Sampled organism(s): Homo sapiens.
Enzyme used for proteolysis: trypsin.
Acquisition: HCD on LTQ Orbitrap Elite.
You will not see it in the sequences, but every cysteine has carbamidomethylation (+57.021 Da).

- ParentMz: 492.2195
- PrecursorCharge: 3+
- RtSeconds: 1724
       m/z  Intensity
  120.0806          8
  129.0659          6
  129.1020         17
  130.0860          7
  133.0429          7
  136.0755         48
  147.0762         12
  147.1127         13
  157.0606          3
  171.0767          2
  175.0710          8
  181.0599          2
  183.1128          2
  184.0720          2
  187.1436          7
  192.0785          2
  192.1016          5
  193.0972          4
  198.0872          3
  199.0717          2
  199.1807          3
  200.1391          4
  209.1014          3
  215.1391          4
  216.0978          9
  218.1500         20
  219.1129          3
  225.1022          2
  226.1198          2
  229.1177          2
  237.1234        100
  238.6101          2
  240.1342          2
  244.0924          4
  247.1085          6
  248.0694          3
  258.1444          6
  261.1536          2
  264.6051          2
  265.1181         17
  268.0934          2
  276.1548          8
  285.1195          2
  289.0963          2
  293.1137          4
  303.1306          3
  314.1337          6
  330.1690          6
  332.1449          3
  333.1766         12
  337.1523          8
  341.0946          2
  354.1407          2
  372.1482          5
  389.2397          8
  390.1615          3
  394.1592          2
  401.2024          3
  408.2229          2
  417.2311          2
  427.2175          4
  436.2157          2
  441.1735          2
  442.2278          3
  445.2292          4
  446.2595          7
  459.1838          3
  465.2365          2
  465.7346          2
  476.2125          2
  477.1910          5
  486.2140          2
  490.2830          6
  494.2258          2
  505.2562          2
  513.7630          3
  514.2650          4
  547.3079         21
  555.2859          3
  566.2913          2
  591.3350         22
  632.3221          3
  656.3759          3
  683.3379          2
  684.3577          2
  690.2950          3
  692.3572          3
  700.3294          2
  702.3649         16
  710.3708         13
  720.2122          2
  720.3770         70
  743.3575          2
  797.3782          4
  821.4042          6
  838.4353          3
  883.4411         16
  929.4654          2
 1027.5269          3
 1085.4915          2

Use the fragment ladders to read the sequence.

The precursor m/z of 492.2195 at charge 3+ translates to a neutral mass of 1473.637 Da.

Here is the y series, read from the C-terminus and starting from water plus a proton (19.018):
y1 147.1127: +128.0949 = K
y2 218.1500: +71.0373 = A
y3 333.1766: +115.0266 = D
y4 446.2595: +113.0829 = L/I
y5 547.3079: +101.0484 = T
y6 710.3708: +163.0629 = Y
y7 838.4353: +128.0645 = Q
y9 1085.4915: +247.0562 = a gap, perhaps C(+57.02) + S
From the final y ion to the whole peptide (MH+): 389.15 = a gap, not read here

b series (read from the N-terminus; start 1.007, a proton):
b2 175.0710: +174.0637 = perhaps S + S
b4 390.1615: +215.0905 = a gap, perhaps N + T, or Q + S
b5 477.1910: +87.0295 = S

Across the two ladders, b 477.1910 to the complement of y 838.4353: 160.02 = C(+57.02)

That gives <174.0637><215.0905>SCQYTLDAK; these steps do not settle the rest. L stands for leucine or isoleucine, which have the same mass.

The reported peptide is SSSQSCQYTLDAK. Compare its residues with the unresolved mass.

SS accounts for the 174.0637 gap (calc. 174.064).
SQ accounts for the 215.0905 gap (calc. 215.091).
Calculated mass 1473.641 Da; observed 1473.637 Da.

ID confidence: 99%
Peak labels: 129.1020 (y1-H2O+), 130.0860 (y1-NH3+), 133.0429 (C(cam) immonium), 136.0755 (Y immonium), 147.0762 (a2+), 147.1127 (y1+), 157.0606 (b2-H2O+), 175.0710 (b2+), 200.1391 (y2-H2O+), 218.1500 (y2+), 244.0924 (b3-H2O+), 285.1195 (internal SSQ-H2O), 303.1306 (internal SSQ), 333.1766 (y3+), 372.1482 (b4-H2O+), 390.1615 (b4+), 401.2024 (internal TLDA), 446.2595 (y4+), 459.1838 (b5-H2O+), 477.1910 (b5+), 486.2140 (prec-H2O+++), 547.3079 (y5+), 692.3572 (y6-H2O+), 710.3708 (y6+), 821.4042 (y7-NH3+), 838.4353 (y7+), 1085.4915 (y9+)